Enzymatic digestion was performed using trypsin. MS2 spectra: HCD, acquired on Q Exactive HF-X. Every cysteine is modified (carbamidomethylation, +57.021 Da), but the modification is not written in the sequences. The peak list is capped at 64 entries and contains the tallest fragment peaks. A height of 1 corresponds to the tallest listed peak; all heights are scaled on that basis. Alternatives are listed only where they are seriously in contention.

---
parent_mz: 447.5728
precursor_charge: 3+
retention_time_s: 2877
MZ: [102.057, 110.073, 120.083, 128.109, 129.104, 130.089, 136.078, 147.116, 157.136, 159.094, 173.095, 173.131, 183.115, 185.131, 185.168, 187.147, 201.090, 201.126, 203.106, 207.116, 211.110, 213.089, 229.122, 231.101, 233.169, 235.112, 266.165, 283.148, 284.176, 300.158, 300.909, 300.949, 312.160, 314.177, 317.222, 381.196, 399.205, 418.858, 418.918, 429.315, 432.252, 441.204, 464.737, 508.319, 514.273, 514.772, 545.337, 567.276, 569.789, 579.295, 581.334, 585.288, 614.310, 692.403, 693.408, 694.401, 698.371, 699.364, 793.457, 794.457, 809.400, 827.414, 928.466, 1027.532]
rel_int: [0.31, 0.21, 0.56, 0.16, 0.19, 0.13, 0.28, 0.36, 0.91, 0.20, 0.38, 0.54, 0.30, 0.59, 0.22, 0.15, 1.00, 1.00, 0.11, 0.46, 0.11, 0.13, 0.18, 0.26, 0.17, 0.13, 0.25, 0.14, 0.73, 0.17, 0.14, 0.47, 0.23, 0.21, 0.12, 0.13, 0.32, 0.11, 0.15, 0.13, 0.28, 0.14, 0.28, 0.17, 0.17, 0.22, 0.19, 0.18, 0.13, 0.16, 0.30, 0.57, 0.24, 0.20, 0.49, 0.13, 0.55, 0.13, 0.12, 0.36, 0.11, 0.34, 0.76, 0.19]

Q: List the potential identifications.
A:
- LAEVTELWDHK (99%)

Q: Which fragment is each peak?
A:
- y1, 147.116
- y2, 284.176
- y3, 399.205
- y4, 585.288
- y5, 698.371
- y6, 827.414
- y7, 928.466
- y7++, 464.737
- y8, 1027.532
- y8++, 514.273
- y10++, 614.310
- b2, 185.131
- b3, 314.177
- y1-H2O, 129.104
- y1-NH3, 130.089
- y2-H2O, 266.165
- y3-H2O, 381.196
- y4-H2O, 567.276
- y6-H2O, 809.400
- y9-H2O++, 569.789
- a2, 157.136
- int(AEV), 300.158
- imm E, 102.057
- imm H, 110.073
- imm W, 159.094

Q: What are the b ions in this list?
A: b2 and b3.